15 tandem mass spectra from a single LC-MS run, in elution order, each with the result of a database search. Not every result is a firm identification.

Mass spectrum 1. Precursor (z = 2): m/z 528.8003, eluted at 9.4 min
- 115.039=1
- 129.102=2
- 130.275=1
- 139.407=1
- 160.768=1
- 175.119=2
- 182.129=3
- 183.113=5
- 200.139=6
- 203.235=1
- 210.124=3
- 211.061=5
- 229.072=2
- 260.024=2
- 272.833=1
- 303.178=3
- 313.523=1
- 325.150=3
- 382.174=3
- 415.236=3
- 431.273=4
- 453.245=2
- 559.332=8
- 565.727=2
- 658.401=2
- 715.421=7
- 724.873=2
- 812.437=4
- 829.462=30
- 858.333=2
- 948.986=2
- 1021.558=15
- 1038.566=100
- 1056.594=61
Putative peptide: QVNGVQKQR
Est. probability: 0.99
Fragment assignments: 175.119 = y1, 200.139 = a2, 210.124 = b2-H2O, 303.178 = y2, 325.150 = b3-NH3, 382.174 = b4-NH3, 415.236 = y7²⁺, 431.273 = y3, 559.332 = y4, 658.401 = y5, 715.421 = y6, 812.437 = y7-NH3, 829.462 = y7, 1056.594 = precursor

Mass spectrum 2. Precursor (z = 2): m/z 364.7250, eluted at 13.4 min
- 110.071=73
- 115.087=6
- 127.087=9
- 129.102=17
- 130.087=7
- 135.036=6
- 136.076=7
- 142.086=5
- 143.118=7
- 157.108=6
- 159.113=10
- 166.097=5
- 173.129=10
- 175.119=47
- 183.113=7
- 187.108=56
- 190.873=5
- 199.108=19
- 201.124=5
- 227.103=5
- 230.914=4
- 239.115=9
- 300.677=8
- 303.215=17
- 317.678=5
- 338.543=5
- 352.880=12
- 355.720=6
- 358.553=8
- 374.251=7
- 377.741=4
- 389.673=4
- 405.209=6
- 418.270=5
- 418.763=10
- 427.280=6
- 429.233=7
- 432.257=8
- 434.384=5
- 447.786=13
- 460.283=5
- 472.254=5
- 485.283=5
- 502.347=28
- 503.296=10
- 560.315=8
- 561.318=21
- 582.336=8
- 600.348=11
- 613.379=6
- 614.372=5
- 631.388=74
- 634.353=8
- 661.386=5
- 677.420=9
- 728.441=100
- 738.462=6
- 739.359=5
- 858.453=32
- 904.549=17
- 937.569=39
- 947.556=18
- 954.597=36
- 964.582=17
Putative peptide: no peptide assigned

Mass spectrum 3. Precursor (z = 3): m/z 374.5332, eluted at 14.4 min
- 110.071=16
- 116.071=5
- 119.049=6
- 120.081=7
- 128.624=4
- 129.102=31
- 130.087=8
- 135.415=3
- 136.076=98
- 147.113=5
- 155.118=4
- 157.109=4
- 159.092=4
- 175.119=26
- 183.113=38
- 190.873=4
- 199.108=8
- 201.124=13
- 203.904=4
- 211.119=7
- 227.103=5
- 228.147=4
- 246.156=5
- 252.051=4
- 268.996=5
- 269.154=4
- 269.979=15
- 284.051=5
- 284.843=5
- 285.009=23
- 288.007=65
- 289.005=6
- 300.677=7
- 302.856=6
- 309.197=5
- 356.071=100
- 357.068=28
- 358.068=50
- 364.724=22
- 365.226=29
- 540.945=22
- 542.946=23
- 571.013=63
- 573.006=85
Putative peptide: not identified

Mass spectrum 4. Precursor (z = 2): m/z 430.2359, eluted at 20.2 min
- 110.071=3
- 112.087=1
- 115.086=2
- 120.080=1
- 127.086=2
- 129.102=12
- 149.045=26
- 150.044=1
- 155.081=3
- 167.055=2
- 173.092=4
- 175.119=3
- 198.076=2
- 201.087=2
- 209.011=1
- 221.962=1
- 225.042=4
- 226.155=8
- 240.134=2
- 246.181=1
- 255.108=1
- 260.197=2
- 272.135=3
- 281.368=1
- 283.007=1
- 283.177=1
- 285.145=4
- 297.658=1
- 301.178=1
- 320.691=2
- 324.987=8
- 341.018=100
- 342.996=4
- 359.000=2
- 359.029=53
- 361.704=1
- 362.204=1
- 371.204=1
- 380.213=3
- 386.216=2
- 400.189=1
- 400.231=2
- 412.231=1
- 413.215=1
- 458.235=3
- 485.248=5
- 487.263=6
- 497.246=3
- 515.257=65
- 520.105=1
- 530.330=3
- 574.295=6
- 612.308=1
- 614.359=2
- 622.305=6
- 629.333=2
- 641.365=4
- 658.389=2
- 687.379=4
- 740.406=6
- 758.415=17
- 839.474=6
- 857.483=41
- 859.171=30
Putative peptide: TARGTSLPG
Est. probability: 0.85
Fragment assignments: 112.087 = immonium R-NH3, 155.081 = b2-H2O, 173.092 = b2, 386.216 = b4, 487.263 = b5, 574.295 = b6, 687.379 = b7, 740.406 = y8-H2O, 758.415 = y8

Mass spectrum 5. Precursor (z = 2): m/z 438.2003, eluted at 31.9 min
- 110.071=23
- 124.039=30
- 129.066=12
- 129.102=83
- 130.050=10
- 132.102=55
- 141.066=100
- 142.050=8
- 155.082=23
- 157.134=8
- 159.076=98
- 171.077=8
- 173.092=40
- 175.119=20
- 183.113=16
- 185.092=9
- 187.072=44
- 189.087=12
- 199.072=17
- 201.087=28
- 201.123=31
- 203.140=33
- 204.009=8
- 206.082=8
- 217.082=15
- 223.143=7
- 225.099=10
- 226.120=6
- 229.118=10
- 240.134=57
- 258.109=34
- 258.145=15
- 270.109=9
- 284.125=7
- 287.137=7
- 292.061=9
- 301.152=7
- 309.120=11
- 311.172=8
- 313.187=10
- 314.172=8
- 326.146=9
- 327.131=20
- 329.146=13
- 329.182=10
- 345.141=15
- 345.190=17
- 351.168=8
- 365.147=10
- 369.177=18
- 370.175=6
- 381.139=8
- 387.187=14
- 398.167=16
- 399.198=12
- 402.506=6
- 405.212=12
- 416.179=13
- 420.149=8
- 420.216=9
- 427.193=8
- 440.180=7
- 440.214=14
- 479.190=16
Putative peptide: not identified

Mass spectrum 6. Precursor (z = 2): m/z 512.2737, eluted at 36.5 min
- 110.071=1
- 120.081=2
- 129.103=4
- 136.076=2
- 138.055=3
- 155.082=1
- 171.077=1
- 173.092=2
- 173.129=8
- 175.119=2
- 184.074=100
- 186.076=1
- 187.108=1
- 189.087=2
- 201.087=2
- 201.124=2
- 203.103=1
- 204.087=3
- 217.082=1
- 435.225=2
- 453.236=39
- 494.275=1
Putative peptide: no peptide assigned

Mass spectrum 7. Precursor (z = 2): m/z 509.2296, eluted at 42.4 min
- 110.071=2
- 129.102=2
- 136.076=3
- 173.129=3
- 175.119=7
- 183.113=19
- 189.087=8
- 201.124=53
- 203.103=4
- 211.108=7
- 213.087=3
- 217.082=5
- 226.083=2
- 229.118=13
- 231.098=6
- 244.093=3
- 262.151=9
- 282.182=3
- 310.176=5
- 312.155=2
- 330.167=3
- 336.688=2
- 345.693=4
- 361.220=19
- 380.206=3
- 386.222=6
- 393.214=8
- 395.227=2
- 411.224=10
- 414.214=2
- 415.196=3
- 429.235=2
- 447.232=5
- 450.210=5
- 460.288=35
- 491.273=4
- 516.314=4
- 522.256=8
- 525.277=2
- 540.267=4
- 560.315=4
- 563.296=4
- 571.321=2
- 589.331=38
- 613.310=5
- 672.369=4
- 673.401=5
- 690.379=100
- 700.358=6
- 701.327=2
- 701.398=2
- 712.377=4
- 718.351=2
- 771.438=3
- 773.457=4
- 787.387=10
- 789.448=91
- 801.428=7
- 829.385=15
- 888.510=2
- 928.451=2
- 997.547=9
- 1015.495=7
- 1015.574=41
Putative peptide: no confident match
Seems to contain ions of: SEYIHAQVA (2+, m/z 509.25): 217.082 = b2, 525.277 = y5, 701.327 = b6, 801.428 = y7, 829.385 = b7, 928.451 = b8

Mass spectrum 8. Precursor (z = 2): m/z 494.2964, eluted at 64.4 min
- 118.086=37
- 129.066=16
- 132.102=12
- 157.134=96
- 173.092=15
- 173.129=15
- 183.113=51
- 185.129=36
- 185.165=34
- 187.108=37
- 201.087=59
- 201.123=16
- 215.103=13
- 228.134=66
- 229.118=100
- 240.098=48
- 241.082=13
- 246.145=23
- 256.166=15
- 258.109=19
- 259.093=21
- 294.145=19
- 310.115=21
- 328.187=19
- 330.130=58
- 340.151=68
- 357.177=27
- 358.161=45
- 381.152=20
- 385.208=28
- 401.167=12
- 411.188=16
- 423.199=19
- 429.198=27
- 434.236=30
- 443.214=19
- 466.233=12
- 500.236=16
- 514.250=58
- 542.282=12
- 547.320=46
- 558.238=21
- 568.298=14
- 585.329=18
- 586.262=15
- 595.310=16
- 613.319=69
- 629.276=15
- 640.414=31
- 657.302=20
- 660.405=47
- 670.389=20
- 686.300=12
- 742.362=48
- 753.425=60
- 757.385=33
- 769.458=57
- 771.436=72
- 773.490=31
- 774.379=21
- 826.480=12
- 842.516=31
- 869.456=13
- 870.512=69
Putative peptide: no reliable match

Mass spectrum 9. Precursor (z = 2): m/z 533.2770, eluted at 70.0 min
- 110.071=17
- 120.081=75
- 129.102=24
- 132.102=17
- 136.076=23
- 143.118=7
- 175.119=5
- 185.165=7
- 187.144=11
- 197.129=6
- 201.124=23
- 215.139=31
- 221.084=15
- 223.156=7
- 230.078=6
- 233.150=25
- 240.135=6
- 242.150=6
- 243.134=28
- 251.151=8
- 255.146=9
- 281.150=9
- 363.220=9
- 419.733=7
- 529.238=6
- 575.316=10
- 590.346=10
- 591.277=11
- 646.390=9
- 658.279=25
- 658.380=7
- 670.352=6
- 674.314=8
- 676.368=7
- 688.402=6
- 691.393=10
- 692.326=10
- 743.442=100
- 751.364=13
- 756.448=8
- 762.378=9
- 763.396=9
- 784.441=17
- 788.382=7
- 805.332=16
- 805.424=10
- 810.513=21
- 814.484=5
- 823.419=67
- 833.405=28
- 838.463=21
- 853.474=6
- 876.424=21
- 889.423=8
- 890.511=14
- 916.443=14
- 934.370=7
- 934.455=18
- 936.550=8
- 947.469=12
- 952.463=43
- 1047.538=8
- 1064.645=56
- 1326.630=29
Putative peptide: IEKEGEFTL
Est. probability: 0.75
Fragment assignments: 120.081 = immonium F, 132.102 = y1, 215.139 = a2, 233.150 = y2, 243.134 = b2, 823.419 = y7, 833.405 = b7, 916.443 = b8-H2O, 934.455 = b8, 952.463 = y8

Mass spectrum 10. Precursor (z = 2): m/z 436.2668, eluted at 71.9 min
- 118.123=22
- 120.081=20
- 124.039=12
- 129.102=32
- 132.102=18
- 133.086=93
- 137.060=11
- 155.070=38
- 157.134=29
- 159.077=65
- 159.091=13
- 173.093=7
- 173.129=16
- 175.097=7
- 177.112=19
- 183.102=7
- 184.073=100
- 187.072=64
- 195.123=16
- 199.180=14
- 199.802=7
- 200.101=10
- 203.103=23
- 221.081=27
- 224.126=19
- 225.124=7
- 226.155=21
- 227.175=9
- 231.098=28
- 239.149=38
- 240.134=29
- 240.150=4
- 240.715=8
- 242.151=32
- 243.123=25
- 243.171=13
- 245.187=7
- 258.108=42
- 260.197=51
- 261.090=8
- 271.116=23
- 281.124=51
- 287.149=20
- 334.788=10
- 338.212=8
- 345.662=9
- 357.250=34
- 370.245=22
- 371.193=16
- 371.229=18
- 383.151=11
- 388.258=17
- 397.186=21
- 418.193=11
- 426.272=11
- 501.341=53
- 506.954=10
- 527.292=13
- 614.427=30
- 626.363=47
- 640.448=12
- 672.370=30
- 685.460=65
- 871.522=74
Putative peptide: GEALLQKL
Est. probability: 0.85
Next best: DAAIIQLK, probability 0.10
Another sequence also explains some of the peaks.
Fragment assignments under the best match: 132.102 = y1, 159.077 = a2, 187.072 = b2, 243.171 = y2-NH3, 258.108 = b3, 260.197 = y2, 370.245 = y3-H2O, 371.193 = b4, 371.229 = y3-NH3, 388.258 = y3, 426.272 = internal ALLQ, 501.341 = y4, 614.427 = y5, 685.460 = y6, 871.522 = precursor

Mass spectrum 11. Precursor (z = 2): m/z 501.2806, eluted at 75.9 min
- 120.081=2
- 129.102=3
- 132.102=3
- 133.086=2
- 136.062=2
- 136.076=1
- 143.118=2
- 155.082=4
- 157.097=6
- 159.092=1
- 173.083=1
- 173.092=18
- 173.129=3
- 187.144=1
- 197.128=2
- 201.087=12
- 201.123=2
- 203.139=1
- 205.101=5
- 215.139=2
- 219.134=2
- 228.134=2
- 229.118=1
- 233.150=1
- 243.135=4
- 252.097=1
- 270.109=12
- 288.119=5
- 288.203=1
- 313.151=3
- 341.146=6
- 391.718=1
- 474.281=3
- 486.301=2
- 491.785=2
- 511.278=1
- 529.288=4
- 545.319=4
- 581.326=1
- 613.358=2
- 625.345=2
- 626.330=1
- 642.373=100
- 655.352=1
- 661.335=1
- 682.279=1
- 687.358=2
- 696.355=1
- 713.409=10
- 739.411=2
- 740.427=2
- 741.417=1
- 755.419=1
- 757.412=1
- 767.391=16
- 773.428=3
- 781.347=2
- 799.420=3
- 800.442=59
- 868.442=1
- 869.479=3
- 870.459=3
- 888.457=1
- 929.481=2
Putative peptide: not identified
Seems to contain ions of: AESAPAWRL (2+, m/z 500.76): 132.102 = y1, 201.087 = b2, 288.119 = b3, 288.203 = y2, 474.281 = y3, 545.319 = y4, 642.373 = y5, 713.409 = y6, 800.442 = y7, 929.481 = y8

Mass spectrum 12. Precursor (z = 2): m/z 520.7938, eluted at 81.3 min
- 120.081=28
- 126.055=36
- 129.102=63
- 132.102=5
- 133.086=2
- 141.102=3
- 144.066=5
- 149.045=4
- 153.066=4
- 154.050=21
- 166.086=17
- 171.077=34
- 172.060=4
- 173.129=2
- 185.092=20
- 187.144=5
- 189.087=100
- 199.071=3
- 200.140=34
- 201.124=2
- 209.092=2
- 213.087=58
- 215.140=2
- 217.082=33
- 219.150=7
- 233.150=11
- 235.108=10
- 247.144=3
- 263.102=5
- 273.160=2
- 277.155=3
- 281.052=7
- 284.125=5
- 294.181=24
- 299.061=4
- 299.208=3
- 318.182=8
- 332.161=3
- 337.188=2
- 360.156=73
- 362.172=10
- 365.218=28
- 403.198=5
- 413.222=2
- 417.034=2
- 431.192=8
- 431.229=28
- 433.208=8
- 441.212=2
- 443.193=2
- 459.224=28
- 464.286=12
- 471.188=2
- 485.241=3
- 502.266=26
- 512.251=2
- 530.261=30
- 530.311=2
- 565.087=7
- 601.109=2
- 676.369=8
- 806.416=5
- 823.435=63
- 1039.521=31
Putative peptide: unassigned

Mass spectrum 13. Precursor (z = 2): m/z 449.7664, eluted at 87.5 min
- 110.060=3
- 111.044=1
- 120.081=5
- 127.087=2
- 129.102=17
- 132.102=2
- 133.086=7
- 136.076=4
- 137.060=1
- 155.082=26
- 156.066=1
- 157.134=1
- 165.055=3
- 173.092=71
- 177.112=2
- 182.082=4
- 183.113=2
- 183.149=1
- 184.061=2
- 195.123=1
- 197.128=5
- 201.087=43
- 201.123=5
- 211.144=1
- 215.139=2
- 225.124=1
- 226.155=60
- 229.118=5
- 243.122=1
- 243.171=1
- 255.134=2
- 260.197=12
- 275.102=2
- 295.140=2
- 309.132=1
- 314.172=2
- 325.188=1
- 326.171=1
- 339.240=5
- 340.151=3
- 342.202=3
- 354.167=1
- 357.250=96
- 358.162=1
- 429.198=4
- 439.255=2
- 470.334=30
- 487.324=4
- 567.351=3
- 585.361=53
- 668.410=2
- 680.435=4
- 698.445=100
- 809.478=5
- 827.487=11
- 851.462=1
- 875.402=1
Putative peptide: AELDIKPL
Est. probability: 0.35
Next best: AELIDKPL, probability 0.35
These differ by one swap of neighbours.
Fragment assignments under the best match: 132.102 = y1, 173.092 = a2, 201.087 = b2, 201.123 = internal LD-CO, 211.144 = y2-H2O, 226.155 = internal KP, 229.118 = internal LD, 314.172 = b3, 339.240 = y3-H2O, 340.151 = internal ELD-H2O, 342.202 = internal LDI, 357.250 = y3, 358.162 = internal ELD, 429.198 = b4, 470.334 = y4, 567.351 = y5-H2O, 585.361 = y5, 680.435 = y6-H2O, 698.445 = y6, 809.478 = y7-H2O, 827.487 = y7

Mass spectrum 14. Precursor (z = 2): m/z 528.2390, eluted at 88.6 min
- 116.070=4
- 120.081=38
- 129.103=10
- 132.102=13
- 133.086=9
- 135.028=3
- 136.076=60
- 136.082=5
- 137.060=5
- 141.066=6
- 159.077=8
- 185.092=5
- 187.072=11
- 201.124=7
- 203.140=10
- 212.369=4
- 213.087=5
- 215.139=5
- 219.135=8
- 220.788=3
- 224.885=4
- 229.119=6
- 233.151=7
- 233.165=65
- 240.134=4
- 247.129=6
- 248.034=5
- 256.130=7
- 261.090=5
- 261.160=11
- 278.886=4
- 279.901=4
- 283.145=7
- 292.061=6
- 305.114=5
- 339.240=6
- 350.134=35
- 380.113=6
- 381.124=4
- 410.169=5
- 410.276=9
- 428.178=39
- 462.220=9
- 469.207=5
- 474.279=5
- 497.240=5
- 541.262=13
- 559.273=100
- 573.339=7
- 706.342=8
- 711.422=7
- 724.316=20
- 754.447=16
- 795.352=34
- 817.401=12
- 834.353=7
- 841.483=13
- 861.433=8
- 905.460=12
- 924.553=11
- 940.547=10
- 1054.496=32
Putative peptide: GEYFPGTGDL
Est. probability: 0.95
Fragment assignments: 120.081 = immonium F, 132.102 = y1, 136.076 = immonium Y, 159.077 = a2, 187.072 = b2, 229.119 = y2-H2O, 247.129 = y2, 256.130 = internal PGT, 350.134 = b3, 428.178 = internal PGTGD, 462.220 = y5, 541.262 = y6-H2O, 559.273 = y6, 706.342 = y7

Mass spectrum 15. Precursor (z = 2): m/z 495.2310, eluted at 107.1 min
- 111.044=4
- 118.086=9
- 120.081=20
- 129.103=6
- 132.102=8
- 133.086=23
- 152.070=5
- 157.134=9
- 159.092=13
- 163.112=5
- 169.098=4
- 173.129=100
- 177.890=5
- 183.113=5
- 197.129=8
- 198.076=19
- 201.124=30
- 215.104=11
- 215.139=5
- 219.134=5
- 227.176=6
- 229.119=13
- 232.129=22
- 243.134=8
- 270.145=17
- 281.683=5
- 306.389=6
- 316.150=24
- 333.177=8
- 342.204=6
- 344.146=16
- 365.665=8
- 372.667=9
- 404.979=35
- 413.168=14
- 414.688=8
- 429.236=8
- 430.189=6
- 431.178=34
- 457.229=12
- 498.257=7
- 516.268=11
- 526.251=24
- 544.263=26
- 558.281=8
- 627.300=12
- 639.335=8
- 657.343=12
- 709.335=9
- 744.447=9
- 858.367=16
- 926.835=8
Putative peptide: unknown

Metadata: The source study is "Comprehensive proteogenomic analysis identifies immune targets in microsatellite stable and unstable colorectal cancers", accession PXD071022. Organism(s): Homo sapiens. The sample: material: primary tumor tissue (colon); clinical group: colorectal adenocarcinoma; extract: HLA class I peptides (W6/32 immunoprecipitation). Take into account that no protease digestion was applied to these peptides. Instrument of acquisition: Orbitrap Ascend.